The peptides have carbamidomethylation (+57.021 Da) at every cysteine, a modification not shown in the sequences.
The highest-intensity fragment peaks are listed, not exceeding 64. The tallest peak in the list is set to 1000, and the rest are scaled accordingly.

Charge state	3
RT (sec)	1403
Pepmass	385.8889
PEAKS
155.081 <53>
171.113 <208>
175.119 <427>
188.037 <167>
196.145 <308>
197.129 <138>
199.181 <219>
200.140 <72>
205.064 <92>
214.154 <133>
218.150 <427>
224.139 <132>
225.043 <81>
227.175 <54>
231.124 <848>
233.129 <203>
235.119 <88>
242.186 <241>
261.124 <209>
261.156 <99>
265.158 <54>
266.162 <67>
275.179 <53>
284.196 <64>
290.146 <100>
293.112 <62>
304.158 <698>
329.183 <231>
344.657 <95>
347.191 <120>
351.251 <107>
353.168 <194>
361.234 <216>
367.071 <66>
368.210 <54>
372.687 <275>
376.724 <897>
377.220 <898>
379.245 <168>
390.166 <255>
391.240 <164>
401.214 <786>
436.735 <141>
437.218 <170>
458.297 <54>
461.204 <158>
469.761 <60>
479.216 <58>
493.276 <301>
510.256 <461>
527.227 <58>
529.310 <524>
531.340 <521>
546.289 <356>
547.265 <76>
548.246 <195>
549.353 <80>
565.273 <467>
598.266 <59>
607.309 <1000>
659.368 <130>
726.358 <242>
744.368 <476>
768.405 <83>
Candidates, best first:
1. GIIKHPYEAK (firm, 99%)
Mods: none
Formula: C54H86N14O14
Backbone bonds with an ion: 7 of 9
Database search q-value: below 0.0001
From protein: Isoleucine--tRNA ligase (ileS, O66651)
Taxon: Aquifex aeolicus
Order not shown by the fragments: G1-I2, A9-K10
Identified fragments: 171.113 b2, 200.140 y2-H2O, 218.150 y2, 275.179 b5^2, 284.196 b3, 304.158 y5^2, 329.183 y3-H2O, 347.191 y3, 372.687 y6^2, 379.245 int(IKH), 390.166 int(PYE), 436.735 y7^2, 461.204 int(PYEA), 469.761 b8^2, 493.276 y8^2, 510.256 y4, 527.227 int(HPYE), 531.340 b5-H2O, 549.353 b5, 607.309 y5, 726.358 y6-H2O, 744.368 y6

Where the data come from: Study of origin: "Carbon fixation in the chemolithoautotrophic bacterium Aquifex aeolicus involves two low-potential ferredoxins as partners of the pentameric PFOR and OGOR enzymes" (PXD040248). This sample is of Aquifex aeolicus origin. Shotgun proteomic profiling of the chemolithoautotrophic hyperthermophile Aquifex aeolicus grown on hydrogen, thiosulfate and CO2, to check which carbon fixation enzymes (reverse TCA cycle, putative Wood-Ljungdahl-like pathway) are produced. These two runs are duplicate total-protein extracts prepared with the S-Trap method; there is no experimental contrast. Recorded for this sample: strain: VF5; material: cells; medium: SME mineral medium with H2/CO2 and thiosulfate; time: late exponential phase; extract: soluble fraction. The protease here was trypsin. Fragment spectra were generated by HCD and measured on Q Exactive.